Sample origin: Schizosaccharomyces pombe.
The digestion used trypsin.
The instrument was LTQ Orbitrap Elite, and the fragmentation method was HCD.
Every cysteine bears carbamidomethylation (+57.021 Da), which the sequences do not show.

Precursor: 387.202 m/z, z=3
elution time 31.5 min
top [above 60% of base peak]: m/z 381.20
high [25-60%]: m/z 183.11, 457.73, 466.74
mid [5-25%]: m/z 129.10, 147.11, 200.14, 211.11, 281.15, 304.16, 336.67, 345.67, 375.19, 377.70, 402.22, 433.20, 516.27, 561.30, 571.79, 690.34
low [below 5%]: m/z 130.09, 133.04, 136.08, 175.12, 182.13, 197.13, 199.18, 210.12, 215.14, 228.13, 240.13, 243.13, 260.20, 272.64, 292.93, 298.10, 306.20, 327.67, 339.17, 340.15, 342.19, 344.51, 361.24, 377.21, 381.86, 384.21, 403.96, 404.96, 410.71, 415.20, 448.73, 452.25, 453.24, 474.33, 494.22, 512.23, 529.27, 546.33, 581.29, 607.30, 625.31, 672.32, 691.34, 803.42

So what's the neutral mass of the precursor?
1158.584 Da, where the mass equals 3 times (m/z − 1.00728).

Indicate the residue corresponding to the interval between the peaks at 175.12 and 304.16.
Here the gap is 129.04, a match for glutamate (E) with its residue mass of 129.04.

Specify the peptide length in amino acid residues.
Number of residues: 9.

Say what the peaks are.
175.12 y1 +R; 304.16 y2 +E; 433.20 y3 +E; 561.30 y4 +K; 281.15 y4 2+; 690.34 y5 +E; 345.67 y5 2+; 402.22 y6 2+ +L; 466.74 y7 2+ +E; 516.27 y8 2+ +V; 344.51 y8 3+; 228.13 b2 +QV; 415.20 y3-H2O; 272.64 y4-NH3 2+; 672.32 y5-H2O; 336.67 y5-H2O 2+; 457.73 y7-H2O 2+; 210.12 b2-H2O; 211.11 b2-NH3; 339.17 b3-H2O; 340.15 b3-NH3; 452.25 b4-H2O; 581.29 b5-H2O; 200.14 a2; 381.20 p-H2O 3+; 215.14 internal-EL-CO; 243.13 internal-EL

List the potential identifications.
QVELEKEER (prob. 0.99)